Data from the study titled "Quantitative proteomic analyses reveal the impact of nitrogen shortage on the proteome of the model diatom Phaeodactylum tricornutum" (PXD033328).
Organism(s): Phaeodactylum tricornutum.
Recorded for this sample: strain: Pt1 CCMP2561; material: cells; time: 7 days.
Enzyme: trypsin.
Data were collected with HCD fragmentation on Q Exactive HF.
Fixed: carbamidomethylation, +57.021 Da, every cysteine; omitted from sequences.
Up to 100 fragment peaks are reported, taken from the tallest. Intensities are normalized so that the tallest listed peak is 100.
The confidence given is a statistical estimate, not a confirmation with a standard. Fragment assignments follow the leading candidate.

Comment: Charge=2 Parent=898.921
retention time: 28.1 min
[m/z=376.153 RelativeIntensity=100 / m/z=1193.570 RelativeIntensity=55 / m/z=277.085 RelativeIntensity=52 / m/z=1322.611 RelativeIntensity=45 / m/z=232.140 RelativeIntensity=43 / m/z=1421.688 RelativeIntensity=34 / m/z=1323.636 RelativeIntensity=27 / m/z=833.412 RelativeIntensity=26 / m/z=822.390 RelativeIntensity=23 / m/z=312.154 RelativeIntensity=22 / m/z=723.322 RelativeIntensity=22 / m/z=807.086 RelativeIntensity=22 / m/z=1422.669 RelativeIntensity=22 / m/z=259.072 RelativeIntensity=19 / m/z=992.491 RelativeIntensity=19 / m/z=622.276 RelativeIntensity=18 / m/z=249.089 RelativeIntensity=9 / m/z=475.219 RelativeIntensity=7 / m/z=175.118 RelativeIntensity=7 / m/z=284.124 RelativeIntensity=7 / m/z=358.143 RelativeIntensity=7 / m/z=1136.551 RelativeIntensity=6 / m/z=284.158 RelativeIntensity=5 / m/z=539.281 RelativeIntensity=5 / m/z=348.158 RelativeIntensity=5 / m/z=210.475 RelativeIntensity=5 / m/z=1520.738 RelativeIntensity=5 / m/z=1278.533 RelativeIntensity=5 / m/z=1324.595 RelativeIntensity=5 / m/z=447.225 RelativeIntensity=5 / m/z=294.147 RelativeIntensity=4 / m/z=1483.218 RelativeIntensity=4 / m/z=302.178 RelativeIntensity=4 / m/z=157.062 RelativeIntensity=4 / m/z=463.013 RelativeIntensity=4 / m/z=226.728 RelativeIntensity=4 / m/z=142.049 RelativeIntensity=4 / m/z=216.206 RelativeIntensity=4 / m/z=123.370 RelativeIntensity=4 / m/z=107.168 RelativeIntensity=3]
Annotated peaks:
y1 +R 175.118
y2 +G 232.140
y6 622.276
y7 +T 723.322
y8 +V 822.390
y10 +GI 992.491
y12 +GS 1136.551
y13 +G 1193.570
y14 +E 1322.611
y15 +V 1421.688
y16 +V 1520.738
b2 +M(ox)E 277.085
b3 +V 376.153
b4 +V 475.219
b2-H2O 259.072
b3-CH4SO 312.154
b3-H2O 358.143
a2 249.089
a3 348.158
a4 447.225
Putative peptide: M(ox)EVVEGGSGIVTSSTDGR (99%)
PTMs: oxidation on M1; Chemical formula: C71H121N21O31S; Calculated monoisotopic mass: 1795.8258 Da; Intensity explained: 75%; Backbone bonds with an ion: 11 of 17; Protein: Dynein intermediate chain (PHATRDRAFT_46969, B7G1Z9); Position in protein: 393-410; Observed mass: 1795.827 Da; Order not fixed by the main ion series: M1-E2, G7-S8, G9-I10, S13-D16